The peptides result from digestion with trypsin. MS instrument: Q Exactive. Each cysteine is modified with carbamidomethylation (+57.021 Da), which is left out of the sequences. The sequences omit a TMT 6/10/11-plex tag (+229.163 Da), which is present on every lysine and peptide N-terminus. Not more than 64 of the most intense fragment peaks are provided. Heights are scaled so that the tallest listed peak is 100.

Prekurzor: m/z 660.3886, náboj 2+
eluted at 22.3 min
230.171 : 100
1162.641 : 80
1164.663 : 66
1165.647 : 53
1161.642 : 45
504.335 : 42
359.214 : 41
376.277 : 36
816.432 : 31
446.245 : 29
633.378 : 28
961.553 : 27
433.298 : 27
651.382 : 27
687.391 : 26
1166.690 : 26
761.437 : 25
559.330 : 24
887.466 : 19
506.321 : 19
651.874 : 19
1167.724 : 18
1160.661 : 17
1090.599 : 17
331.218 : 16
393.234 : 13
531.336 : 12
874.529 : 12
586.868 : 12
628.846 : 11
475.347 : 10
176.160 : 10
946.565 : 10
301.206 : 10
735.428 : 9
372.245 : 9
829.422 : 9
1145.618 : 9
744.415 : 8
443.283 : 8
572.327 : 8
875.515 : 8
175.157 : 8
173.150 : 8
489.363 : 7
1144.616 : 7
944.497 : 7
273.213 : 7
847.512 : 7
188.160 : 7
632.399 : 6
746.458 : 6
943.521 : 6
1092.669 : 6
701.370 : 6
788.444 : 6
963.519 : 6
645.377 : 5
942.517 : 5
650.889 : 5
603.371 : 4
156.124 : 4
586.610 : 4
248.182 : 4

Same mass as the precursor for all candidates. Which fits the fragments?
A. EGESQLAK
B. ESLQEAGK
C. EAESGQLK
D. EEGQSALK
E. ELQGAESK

B
The counts of b and y ions that match are 4 for A, 14 for B, 5 for C, 5 for D and 4 for E.

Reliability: 0.90
Peak labels: intact tag (230.171); a1 (331.218); b1 (359.214); y1 (376.277); y2 (433.298); b2 (446.245); y3 (504.335); a3 (531.336); b3 (559.330); y4 (633.378); precursor-H2O(2+) (651.382); precursor-NH3(2+) (651.874); b4 (687.391); y5-NH3 (744.415); y5 (761.437); b5 (816.432); y6 (874.529); b6 (887.466); b7 (944.497); y7 (961.553)